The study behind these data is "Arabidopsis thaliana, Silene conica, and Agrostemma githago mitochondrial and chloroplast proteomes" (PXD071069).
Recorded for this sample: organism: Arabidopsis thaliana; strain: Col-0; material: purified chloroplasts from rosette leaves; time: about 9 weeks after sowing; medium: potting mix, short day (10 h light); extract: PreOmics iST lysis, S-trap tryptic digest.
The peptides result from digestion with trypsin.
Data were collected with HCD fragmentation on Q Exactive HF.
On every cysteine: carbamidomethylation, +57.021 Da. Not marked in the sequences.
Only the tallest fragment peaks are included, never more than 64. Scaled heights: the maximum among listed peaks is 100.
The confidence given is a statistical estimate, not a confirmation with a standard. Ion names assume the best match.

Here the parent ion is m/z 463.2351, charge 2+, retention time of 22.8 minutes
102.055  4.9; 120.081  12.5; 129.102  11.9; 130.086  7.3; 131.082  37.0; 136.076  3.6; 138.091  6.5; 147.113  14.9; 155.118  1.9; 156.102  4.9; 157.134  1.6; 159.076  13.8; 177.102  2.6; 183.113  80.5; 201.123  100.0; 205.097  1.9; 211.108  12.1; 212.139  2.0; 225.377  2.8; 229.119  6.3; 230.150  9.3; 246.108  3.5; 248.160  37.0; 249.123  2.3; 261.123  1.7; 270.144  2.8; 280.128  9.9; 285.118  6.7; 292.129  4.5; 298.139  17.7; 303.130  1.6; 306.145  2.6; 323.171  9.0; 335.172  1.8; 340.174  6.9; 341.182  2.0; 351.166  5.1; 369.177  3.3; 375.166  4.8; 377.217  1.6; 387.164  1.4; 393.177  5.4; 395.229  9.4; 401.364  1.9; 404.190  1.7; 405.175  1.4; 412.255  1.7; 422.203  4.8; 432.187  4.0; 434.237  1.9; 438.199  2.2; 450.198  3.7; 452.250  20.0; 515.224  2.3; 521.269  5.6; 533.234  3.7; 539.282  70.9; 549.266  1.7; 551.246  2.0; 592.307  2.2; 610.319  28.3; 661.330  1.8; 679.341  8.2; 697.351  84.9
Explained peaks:
147.113,y1 +K
248.160,y2 +T
395.229,y3 +F
452.250,y4 +G
539.282,y5 +S
270.144,y5 2+
610.319,y6 +A
697.351,y7 +S
229.119,b2 +EV
129.102,y1-H2O
130.086,y1-NH3
230.150,y2-H2O
377.217,y3-H2O
434.237,y4-H2O
521.269,y5-H2O
592.307,y6-H2O
679.341,y7-H2O
340.174,y7-H2O 2+
211.108,b2-H2O
298.139,b3-H2O
369.177,b4-H2O
102.055,a1
201.123,a2
131.082,int SA-CO
159.076,int SA
177.102,int GF-CO
205.097,int GF
246.108,int SAS
249.123,int FT
292.129,int SGF
303.130,int SASG
306.145,int GFT
393.177,int SGFT
120.081,imm F
Hits:
  EVSASGFTK	very high
Mods: none | Monoisotopic mass: 924.4553 Da | Mass error: +0.4 ppm | Cleavages seen: 7 of 8 | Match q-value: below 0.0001 | Neutral mass: 924.456 Da | Stretches of unproven order: E1-V2